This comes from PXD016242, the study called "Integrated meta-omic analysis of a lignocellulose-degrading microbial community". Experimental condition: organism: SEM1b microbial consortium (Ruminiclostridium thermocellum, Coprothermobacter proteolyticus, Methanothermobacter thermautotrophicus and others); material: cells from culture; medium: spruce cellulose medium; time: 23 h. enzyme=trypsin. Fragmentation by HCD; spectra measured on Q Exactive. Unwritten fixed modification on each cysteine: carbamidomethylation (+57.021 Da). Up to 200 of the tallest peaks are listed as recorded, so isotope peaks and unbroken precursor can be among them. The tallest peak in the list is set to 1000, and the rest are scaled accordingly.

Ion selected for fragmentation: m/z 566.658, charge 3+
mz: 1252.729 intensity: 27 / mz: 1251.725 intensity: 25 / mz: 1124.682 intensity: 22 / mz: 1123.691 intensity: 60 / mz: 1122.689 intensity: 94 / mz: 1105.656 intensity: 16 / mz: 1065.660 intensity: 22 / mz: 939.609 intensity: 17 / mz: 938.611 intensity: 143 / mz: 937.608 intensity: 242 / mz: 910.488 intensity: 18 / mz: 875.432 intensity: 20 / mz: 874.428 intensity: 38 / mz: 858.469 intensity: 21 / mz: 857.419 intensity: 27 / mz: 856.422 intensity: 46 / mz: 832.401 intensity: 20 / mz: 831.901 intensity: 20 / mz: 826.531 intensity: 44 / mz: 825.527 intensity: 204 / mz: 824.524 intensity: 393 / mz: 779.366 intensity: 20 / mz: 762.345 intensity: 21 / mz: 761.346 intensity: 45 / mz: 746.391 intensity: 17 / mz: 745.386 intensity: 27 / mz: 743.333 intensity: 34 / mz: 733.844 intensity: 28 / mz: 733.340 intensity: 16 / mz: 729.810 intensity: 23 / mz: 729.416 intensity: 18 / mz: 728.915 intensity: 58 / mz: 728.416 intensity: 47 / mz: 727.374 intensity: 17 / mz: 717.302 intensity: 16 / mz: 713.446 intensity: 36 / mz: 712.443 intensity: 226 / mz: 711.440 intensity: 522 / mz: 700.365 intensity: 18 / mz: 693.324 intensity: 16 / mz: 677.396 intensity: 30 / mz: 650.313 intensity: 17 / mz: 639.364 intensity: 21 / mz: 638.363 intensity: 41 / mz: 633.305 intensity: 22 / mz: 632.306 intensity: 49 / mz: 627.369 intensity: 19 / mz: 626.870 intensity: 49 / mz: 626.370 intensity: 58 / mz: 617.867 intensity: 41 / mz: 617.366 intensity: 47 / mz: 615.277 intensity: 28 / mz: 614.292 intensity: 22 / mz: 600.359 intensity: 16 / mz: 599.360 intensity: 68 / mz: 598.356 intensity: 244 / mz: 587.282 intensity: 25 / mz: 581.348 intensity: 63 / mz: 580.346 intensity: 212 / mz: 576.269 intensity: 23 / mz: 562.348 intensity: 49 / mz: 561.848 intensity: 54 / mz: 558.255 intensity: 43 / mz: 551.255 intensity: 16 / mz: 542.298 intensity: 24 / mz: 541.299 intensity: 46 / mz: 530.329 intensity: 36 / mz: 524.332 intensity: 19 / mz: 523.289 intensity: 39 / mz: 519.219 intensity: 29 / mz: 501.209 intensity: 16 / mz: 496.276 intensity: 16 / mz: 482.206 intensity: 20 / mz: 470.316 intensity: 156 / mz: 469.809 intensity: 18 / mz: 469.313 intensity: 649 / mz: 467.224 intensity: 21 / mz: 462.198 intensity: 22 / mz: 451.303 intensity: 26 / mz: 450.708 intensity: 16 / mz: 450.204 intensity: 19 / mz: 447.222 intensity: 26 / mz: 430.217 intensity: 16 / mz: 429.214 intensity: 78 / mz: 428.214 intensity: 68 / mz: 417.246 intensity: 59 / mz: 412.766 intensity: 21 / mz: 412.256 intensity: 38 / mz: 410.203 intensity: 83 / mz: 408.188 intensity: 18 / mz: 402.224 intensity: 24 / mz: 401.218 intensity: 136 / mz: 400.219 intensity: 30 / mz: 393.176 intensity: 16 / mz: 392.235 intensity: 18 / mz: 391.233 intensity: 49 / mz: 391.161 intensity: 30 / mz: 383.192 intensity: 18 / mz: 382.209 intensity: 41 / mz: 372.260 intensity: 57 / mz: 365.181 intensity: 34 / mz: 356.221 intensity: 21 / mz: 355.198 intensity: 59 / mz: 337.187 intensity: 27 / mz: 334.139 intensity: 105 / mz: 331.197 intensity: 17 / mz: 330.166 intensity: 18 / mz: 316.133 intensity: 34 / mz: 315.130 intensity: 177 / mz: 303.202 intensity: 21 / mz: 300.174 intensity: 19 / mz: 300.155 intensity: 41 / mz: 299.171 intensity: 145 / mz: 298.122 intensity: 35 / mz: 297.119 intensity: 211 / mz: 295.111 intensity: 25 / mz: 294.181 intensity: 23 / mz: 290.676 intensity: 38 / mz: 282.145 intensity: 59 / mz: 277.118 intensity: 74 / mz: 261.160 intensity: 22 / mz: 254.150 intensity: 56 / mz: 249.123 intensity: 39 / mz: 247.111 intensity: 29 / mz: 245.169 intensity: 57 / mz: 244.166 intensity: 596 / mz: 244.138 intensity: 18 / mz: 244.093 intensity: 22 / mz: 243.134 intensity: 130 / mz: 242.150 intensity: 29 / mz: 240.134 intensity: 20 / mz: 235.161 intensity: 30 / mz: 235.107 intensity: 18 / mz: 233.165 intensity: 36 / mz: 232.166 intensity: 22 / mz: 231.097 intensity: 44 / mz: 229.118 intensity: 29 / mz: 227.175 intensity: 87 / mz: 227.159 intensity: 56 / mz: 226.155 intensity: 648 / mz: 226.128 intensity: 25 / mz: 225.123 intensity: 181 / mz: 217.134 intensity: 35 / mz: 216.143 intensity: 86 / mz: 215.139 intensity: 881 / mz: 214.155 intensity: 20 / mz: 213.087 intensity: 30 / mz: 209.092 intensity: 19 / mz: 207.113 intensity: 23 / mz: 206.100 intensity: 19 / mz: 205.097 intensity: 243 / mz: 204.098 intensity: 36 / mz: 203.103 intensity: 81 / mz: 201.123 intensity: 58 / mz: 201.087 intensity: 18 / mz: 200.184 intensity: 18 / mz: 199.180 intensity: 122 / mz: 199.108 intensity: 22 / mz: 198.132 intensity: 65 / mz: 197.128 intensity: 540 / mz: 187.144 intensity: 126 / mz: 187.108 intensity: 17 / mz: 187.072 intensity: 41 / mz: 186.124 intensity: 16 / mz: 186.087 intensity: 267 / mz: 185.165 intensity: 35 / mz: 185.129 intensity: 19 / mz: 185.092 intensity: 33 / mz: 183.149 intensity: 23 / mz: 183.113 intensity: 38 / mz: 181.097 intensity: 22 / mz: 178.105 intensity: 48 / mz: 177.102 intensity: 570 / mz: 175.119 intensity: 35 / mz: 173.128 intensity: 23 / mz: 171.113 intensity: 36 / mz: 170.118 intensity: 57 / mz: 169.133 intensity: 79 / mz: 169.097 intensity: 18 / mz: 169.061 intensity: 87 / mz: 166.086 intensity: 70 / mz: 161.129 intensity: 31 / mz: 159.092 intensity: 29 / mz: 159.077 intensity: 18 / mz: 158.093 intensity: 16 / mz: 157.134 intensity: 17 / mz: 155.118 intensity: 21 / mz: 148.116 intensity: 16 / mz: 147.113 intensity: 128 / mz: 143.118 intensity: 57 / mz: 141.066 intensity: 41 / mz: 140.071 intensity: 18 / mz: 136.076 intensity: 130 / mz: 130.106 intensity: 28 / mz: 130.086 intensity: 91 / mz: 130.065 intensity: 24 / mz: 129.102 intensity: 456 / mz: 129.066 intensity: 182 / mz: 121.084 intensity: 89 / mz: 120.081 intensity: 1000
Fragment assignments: no assignments
ID: unassigned
Measured neutral mass: 1696.952 Da